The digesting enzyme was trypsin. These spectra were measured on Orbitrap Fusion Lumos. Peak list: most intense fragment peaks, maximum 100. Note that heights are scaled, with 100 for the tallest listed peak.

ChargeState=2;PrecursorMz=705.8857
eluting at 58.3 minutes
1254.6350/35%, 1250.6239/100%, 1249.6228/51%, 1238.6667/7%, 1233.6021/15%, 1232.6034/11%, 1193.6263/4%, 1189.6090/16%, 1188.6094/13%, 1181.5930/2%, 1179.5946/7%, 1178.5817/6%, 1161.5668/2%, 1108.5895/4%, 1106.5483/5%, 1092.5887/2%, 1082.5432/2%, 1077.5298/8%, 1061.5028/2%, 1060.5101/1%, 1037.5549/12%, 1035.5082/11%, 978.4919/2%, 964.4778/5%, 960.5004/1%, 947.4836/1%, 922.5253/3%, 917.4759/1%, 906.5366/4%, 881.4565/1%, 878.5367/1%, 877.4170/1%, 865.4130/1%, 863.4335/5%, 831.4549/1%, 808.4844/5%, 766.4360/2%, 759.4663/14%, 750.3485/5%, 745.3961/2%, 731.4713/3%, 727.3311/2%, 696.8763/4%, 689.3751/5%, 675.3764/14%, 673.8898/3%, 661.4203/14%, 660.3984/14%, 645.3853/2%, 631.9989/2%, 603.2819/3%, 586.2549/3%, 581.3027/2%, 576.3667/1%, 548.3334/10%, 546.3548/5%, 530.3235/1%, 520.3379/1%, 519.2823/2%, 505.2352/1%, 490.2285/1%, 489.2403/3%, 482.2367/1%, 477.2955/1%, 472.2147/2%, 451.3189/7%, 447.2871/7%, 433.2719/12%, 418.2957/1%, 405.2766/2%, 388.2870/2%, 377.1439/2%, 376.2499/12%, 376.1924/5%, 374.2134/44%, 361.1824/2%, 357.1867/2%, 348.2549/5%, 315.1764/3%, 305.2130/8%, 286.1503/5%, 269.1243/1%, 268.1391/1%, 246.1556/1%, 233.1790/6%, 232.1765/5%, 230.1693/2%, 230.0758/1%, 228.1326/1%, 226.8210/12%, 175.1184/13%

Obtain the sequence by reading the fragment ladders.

Charge 2+ and m/z 705.8857 put the neutral mass of the precursor at 1409.757 Da.

From a start of water plus a proton (19.018), the y ions read from the C-terminal end:
y1 175.1184: +156.1006 = R
y3 374.2134: +199.0950 = possibly A + Q (order not shown)
y4 489.2403: +115.0269 = D
y5 603.2819: +114.0416 = N
y6 750.3485: +147.0666 = F
y7 863.4335: +113.0850 = L/I
y8 964.4778: +101.0443 = T
y9 1035.5082: +71.0304 = A
Mass difference, last y ion to MH+: 375.26 = A with the terminal +304.21

Reading from the N-terminal end, the b series starts at a proton (1.007):
b1 376.2499: +375.2426 = A with the terminal +304.21
b2 447.2871: +71.0372 = A
b3 548.3334: +101.0463 = T
b4 661.4203: +113.0869 = L/I
b5 808.4844: +147.0641 = F
b6 922.5253: +114.0409 = N
b7 1037.5549: +115.0296 = D
b8 1108.5895: +71.0346 = A
Spacing between the final b ion and MH+ minus water: 284.16 = possibly Q + R (order not shown)

Joining the ladders at b 1108.5895 and y 175.1184: 128.06 = Q

The assignment is (+304.21)-AATLFNDAQR, and calculation gives its mass as 1409.759 Da. These steps cannot tell L from I.

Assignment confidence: high
Matched peaks: 175.1184 (y1+) | 374.2134 (y3+) | 489.2403 (y4+) | 603.2819 (y5+) | 750.3485 (y6+) | 863.4335 (y7+) | 964.4778 (y8+) | 1035.5082 (y9+) | 376.2499 (b1+) | 447.2871 (b2+) | 548.3334 (b3+) | 661.4203 (b4+) | 808.4844 (b5+) | 922.5253 (b6+) | 1037.5549 (b7+) | 1108.5895 (b8+) | 286.1503 (y2-NH3+) | 357.1867 (y3-NH3+) | 472.2147 (y4-NH3+) | 586.2549 (y5-NH3+) | 530.3235 (b3-H2O+) | 348.2549 (a1+) | 520.3379 (a3+) | 696.8763 (p-H2O++) | 377.1439 (internal-FND) | 490.2285 (internal-LFND) | 305.2130 (cleaved tag)